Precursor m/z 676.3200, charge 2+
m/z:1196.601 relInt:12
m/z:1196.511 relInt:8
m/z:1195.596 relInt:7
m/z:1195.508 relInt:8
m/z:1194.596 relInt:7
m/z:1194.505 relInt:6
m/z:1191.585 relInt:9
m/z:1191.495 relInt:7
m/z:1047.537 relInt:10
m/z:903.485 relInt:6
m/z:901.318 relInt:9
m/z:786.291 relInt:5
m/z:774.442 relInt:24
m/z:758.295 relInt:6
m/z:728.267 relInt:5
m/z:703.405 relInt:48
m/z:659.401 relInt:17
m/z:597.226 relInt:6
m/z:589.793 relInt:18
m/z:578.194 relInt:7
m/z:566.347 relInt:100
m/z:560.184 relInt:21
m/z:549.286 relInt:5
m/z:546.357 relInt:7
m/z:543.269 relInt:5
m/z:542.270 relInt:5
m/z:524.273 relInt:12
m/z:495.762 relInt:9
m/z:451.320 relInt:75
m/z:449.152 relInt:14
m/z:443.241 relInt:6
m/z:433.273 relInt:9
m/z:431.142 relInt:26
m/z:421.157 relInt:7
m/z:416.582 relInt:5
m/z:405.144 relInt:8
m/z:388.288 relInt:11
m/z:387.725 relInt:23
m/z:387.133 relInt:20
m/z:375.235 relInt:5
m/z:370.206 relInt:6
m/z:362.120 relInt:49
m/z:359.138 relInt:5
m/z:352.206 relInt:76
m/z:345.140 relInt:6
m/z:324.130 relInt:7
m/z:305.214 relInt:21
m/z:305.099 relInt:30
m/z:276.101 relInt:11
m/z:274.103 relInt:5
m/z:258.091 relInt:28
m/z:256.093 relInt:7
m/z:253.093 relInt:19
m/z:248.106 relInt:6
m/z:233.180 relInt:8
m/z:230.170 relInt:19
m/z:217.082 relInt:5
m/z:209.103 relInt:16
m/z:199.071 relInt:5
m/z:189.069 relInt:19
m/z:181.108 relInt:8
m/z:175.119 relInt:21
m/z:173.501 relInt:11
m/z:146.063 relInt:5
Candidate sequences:
1) [Acetyl]-MMGSEAHDK[TMTpro] (high)
PTMs: acetylation on the N-terminus and a TMTpro tag on K9; Molecular formula: C49[13C]7H91N13[15N]2O19S2; Calculated monoisotopic mass: 1350.6233 Da; Error: +1.6 ppm; Share of listed intensity explained: 68%; Backbone bonds with an ion: 8 of 8
Assignments:
m/z:1196.601 relInt:12 ann:?
m/z:1196.511 relInt:8 ann:?
m/z:1195.596 relInt:7 ann:?
m/z:1195.508 relInt:8 ann:?
m/z:1194.596 relInt:7 ann:?
m/z:1194.505 relInt:6 ann:?
m/z:1191.585 relInt:9 ann:?
m/z:1191.495 relInt:7 ann:?
m/z:1047.537 relInt:10 ann:y7
m/z:903.485 relInt:6 ann:y5
m/z:901.318 relInt:9 ann:b8
m/z:786.291 relInt:5 ann:b7
m/z:774.442 relInt:24 ann:y4
m/z:758.295 relInt:6 ann:a7
m/z:728.267 relInt:5 ann:?
m/z:703.405 relInt:48 ann:y3
m/z:659.401 relInt:17 ann:?
m/z:597.226 relInt:6 ann:?
m/z:589.793 relInt:18 ann:y8^2
m/z:578.194 relInt:7 ann:b5
m/z:566.347 relInt:100 ann:y2
m/z:560.184 relInt:21 ann:b5-18
m/z:549.286 relInt:5 ann:?
m/z:546.357 relInt:7 ann:?
m/z:543.269 relInt:5 ann:?
m/z:542.270 relInt:5 ann:?
m/z:524.273 relInt:12 ann:y7^2
m/z:495.762 relInt:9 ann:y6^2
m/z:451.320 relInt:75 ann:y1
m/z:449.152 relInt:14 ann:b4
m/z:443.241 relInt:6 ann:y5-18^2
m/z:433.273 relInt:9 ann:?
m/z:431.142 relInt:26 ann:b4-18
m/z:421.157 relInt:7 ann:a4
m/z:416.582 relInt:5 ann:?
m/z:405.144 relInt:8 ann:internal-MGSE
m/z:388.288 relInt:11 ann:?
m/z:387.725 relInt:23 ann:y4^2
m/z:387.133 relInt:20 ann:?
m/z:375.235 relInt:5 ann:?
m/z:370.206 relInt:6 ann:?
m/z:362.120 relInt:49 ann:b3
m/z:359.138 relInt:5 ann:?
m/z:352.206 relInt:76 ann:?
m/z:345.140 relInt:6 ann:internal-GSEA
m/z:324.130 relInt:7 ann:internal-AHD
m/z:305.214 relInt:21 ann:cleaved tag
m/z:305.099 relInt:30 ann:b2
m/z:276.101 relInt:11 ann:internal-MGS
m/z:274.103 relInt:5 ann:internal-GSE
m/z:258.091 relInt:28 ann:internal-MGS-18
m/z:256.093 relInt:7 ann:internal-GSE-18
m/z:253.093 relInt:19 ann:internal-HD
m/z:248.106 relInt:6 ann:?
m/z:233.180 relInt:8 ann:?
m/z:230.170 relInt:19 ann:?
m/z:217.082 relInt:5 ann:internal-SE
m/z:209.103 relInt:16 ann:internal-AH
m/z:199.071 relInt:5 ann:internal-SE-18
m/z:189.069 relInt:19 ann:internal-MG
m/z:181.108 relInt:8 ann:internal-AH-28
m/z:175.119 relInt:21 ann:?
m/z:173.501 relInt:11 ann:?
m/z:146.063 relInt:5 ann:a1

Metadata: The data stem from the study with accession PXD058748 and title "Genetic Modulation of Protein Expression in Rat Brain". The sample was obtained from Rattus norvegicus. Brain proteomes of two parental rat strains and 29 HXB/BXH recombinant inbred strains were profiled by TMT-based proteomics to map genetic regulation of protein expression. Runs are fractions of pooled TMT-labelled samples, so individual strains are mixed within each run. Recorded for this sample: material: whole brain. Digestion was done with trypsin. Tandem mass spectra were obtained on Orbitrap Fusion by means of HCD fragmentation.